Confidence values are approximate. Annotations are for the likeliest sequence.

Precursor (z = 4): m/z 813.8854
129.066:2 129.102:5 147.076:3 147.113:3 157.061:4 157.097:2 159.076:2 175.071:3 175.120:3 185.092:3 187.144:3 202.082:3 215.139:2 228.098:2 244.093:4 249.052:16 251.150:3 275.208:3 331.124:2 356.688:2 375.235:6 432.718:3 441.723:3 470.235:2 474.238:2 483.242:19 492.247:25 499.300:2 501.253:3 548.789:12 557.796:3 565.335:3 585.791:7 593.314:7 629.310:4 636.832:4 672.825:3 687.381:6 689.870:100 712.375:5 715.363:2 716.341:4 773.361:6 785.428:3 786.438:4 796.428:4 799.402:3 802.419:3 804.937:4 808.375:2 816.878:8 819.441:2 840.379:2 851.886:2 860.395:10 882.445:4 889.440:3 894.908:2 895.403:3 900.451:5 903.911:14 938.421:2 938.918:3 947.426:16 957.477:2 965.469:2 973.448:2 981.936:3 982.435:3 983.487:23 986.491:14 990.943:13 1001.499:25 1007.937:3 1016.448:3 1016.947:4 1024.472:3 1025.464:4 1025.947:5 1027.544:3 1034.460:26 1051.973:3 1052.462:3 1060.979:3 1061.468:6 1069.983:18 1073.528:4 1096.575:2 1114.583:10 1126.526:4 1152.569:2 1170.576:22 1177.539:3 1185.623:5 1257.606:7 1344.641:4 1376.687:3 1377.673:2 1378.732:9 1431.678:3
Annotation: 1034.460 is y21++ | 1001.499 is b10 | 983.487 is b10-H2O | 1170.576 is y11 | 1069.983 is y22++ | 947.426 is y19++ | 986.491 is y9 | 903.911 is y18++ | 990.943 is y20++ | 860.395 is y17++ | 1114.583 is b11 | 816.878 is y16++ | 1257.606 is y12 | 585.791 is y11++ | 773.361 is y15++ | 687.381 is y6 | 1061.468 is y22-NH3++ | 712.375 is b7 | 1025.947 is y21-NH3++ | 1185.623 is b12 | 129.102 is y1-H2O | 900.451 is b9 | 716.341 is y14++ | 1344.641 is y13 | 629.310 is y12++ | 1126.526 is y23++ | 1073.528 is y10 | 882.445 is b9-H2O | 157.061 is int. SS-H2O | 938.918 is y19-NH3++ | 982.435 is y20-NH3++ | 1060.979 is y22-H2O++ | 175.071 is int. SS | 185.092 is int. PS | 895.403 is y18-NH3++ | 672.825 is y13++ | 147.113 is y1 | 1431.678 is y14 | 187.144 is int. TL-CO | 799.402 is b8 | 565.335 is b6 | 147.076 is int. SS-CO | 275.208 is y2 | 202.082 is int. SN | 981.936 is y20-H2O++ | 889.440 is y8 | 159.076 is int. AS | 938.421 is y19-H2O++ | 215.139 is int. TL | 851.886 is y17-NH3++ | 894.908 is y18-H2O++ | 1096.575 is b11-H2O | 1152.569 is y11-H2O | 157.097 is int. PS-CO | 499.300 is y4
Leading candidate: LPGPSLM(ox)STTLASSSSSSNSSSPSPSDTSSHKK [firm, 98%]
Mods: oxidation on M7
Share of listed intensity explained: 54%
Bond coverage: 24 of 32
Stretches of unproven order: L1-L6, S26-D27, T28-S29, S30-H31

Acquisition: Recorded for this sample: strain: H9c2. Proteolysis: trypsin. Fragmentation mode: HCD.